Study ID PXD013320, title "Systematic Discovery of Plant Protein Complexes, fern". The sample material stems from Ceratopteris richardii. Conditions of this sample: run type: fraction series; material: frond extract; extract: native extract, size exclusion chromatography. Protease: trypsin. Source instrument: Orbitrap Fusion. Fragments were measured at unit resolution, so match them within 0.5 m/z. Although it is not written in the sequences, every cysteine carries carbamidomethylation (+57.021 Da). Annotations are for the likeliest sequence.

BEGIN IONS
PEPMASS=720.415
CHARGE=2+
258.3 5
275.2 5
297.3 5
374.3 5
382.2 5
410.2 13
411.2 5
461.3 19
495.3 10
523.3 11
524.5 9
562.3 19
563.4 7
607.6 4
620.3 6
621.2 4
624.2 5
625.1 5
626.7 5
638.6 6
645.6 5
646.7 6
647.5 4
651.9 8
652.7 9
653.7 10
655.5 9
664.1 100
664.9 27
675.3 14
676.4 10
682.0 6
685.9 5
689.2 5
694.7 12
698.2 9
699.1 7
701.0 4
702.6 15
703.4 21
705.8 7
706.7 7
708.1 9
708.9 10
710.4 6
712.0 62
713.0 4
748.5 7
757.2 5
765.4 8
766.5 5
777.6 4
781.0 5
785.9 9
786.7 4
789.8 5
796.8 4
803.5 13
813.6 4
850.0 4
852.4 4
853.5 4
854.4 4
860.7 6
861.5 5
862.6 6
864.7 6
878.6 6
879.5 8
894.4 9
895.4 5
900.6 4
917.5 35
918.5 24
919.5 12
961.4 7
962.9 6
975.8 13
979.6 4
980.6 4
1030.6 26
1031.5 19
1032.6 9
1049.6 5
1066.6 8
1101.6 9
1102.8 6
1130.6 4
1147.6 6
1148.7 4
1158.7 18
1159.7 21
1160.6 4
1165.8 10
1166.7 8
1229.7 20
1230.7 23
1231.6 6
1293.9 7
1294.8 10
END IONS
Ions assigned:
- 275.2: y2 +QK
- 374.3: y3 +V
- 461.3: y4 +S
- 562.3: y5 +T
- 675.3: y6 +L
- 803.5: y7 +Q
- 917.5: y8 +N
- 1030.6: y9 +L
- 1101.6: y10 +A
- 1158.7: y11 +G
- 1229.7: y12 +A
- 664.1: y13++ +P
- 410.2: b5
- 523.3: b6 +L
- 765.4: b8 +NQ
- 878.6: b9 +L
- 979.6: b10 +T
- 1066.6: b11 +S
- 1165.8: b12 +V
- 620.3: b7-NH3
- 748.5: b8-NH3
- 1049.6: b11-NH3
- 1147.6: b12-H2O
- 382.2: a5
- 495.3: a6
- 411.2: b5 iso1
- 563.4: y5 iso1
- 918.5: y8 iso1
- 1031.5: y9 iso1
- 1102.8: y10 iso1
- 1166.7: b12 iso1
Top candidate: LPAGALNQLTSVQK, 0.99
PTMs: none
Elemental formula: C63H110N18O20
Calculated mass: 1438.8144 Da
From protein: FAS1 domain-containing protein (KP509_21G040700, A0A8T2SB92)
Organism: Ceratopteris richardii
Stretches of unproven order: Q13-K14